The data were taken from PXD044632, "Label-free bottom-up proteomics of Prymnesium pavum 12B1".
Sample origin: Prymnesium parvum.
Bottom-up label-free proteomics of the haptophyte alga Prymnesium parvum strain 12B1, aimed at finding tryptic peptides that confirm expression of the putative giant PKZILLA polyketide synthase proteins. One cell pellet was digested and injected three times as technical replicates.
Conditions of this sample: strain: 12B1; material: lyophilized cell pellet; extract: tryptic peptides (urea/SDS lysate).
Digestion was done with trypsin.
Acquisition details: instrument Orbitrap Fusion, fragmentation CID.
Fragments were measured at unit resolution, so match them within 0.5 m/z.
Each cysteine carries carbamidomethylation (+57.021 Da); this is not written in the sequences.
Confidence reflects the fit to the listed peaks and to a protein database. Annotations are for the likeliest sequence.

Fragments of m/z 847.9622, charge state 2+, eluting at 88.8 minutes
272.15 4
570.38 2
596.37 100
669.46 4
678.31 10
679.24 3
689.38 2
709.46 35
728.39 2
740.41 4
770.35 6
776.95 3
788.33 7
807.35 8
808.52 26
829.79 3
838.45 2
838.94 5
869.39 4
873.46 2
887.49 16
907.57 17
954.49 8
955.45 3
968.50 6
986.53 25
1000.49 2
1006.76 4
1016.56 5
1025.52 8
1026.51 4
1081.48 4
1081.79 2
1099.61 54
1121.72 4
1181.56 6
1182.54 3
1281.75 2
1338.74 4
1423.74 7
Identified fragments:
y2 272.15
y6 596.37
b7 689.38
y7 709.46
b8-18 770.35
y15^2 776.95
b8 788.33
y8 808.52
parent-18^2 838.94
b9-18 869.39
b9 887.49
y9 907.57
b10-18 968.50
b10 986.53
y10 1006.76
b11-18 1081.48
b11 1099.61
y11 1121.72
y12 1281.75
y13 1338.74
b15 1423.74
Proposed peptide: AALTGCDVVVIPAGVPR (confidence 0.99)
Chemical formula: C74H127N21O22S
Error: -5.1 ppm
Share of listed intensity explained: 80%
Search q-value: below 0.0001
Protein: Malate dehydrogenase (AB1Y20_004285, A0AB34IXR5)
Protein positions: 93-109
Protein's organism: Prymnesium parvum
Observed mass: 1693.910 Da